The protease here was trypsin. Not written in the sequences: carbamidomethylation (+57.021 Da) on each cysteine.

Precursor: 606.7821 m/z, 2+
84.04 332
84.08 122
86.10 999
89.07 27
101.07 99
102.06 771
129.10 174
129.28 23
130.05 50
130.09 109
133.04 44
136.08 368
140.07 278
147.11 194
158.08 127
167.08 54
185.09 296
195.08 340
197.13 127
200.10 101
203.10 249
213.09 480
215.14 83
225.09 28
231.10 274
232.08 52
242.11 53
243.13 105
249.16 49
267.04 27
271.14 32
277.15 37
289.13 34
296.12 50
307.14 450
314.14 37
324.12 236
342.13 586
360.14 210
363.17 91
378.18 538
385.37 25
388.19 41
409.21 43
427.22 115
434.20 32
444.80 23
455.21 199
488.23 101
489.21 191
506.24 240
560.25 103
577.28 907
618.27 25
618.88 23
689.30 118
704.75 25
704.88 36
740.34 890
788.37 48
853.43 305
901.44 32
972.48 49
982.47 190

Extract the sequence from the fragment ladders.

Taking the precursor at m/z 606.7821 with its charge of 2+, we get a neutral mass of 1211.550 Da.

y ladder, read from the C-terminal end, beginning with water plus a proton (19.018):
y1 147.11: +128.09 = K
y2 307.14: +160.03 = C(+57.02)
y3 378.18: +71.04 = A
y4 506.24: +128.06 = Q
y5 577.28: +71.04 = A
y6 740.34: +163.06 = Y
y7 853.43: +113.09 = L/I
y8 982.47: +129.04 = E
Step from the last y ion to MH+: 230.09 = a mass that would fit E + T

Here is the b series, read from the N-terminus and starting from a proton (1.007):
b2 231.10: +230.09 = a mass that would fit E + T, or M + V
b3 360.14: +129.04 = E

Reading, N- to C-terminus: (230.09 Da)ELYAQACK (unresolved stretches are given as masses). Mass does not tell L from I, so L stands for either.

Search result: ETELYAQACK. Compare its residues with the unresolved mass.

ET weighs 230.090, for the gap of 230.09.
Total: 1211.549 Da calculated, 1211.550 Da from the precursor.

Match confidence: 0.99
Fragment annotation: 84.04 is Imm-E-H2O, 84.08 is Imm-K-NH3, 86.10 is Imm-L/I, 101.07 is Imm-Q, 102.06 is a1, 129.10 is y1-H2O, 130.09 is y1-NH3, 133.04 is Imm-C(cam), 136.08 is Imm-Y, 147.11 is y1, 200.10 is int. AQ, 203.10 is a2, 213.09 is b2-H2O, 215.14 is int. EL-CO, 231.10 is b2, 232.08 is int. AC, 243.13 is int. EL, 249.16 is int. LY-CO, 271.14 is int. AQA, 277.15 is int. LY, 289.13 is y2-H2O, 307.14 is y2, 342.13 is b3-H2O, 360.14 is b3, 363.17 is int. YAQ, 378.18 is y3, 427.22 is y7++, 434.20 is int. YAQA, 455.21 is b4-H2O, 488.23 is y4-H2O, 489.21 is y4-NH3, 506.24 is y4, 560.25 is y5-NH3, 577.28 is y5, 740.34 is y6, 853.43 is y7, 982.47 is y8